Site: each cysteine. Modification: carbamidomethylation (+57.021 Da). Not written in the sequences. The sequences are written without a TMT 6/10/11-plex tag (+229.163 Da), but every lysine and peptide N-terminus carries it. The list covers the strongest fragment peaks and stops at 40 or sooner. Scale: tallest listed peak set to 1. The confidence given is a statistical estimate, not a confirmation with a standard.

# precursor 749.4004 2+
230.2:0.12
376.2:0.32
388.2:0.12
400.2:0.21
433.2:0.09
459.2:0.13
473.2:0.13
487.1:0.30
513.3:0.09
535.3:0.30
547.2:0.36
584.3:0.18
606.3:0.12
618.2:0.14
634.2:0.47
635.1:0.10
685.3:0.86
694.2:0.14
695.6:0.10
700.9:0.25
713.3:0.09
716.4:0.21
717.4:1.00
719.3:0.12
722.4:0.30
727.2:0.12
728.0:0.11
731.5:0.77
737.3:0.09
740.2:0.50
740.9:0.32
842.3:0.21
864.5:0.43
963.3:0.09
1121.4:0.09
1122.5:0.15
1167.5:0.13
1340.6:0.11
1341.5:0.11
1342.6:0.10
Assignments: 731.5 -> b5, 740.2 -> parent-H2O^2+, 634.2 -> b4, 864.5 -> y7, 535.3 -> b3, 584.3 -> y10^2+, 1167.5 -> y10, 388.2 -> b2, 606.3 -> a4, 635.1 -> b4 isotope, 713.3 -> b5-H2O, 963.3 -> y8
Peptide call: TGFVPSNYVER
Confidence in the match: tentative
Lower-ranked matches: nothing close

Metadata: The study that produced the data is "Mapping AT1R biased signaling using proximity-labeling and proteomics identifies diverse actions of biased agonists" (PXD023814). The sample analysed here came from Homo sapiens. Proteins were proteolysed with trypsin. Fragmentation | CID. Low-resolution MS/MS; allow 0.5 m/z on fragment masses.